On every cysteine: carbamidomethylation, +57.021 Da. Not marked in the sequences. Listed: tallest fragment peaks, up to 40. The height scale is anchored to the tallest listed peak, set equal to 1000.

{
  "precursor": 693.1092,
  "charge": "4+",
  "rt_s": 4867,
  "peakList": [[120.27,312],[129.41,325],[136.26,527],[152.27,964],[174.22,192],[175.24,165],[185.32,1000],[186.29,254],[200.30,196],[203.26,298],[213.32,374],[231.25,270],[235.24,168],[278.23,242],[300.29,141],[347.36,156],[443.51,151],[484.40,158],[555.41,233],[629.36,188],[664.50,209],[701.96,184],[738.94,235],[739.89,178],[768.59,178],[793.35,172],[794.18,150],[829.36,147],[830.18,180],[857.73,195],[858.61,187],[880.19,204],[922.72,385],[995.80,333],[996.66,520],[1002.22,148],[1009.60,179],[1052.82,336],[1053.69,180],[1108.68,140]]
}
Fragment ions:
mz,ion
347.36,y3
174.22,y3++
484.40,y4
555.41,y5
278.23,y5++
1009.60,y9
1108.68,y10
829.36,y15++
880.19,y16++
213.32,b2
300.29,b3
768.59,b6
185.32,a2
136.26,imm Y
Rank 1: LVSW[+3.9949]YDNETGYSNKVLDLIAHISK
Confidence: 0.35
Alternatives: none found

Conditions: The sample material stems from Escherichia coli. The sample: material: cell pellet; medium: Mueller-Hinton II broth; time: overnight culture. The protein sample was treated with trypsin for digestion. Measured on Orbitrap Fusion Lumos (HCD). Fragment tolerance: 0.5 m/z.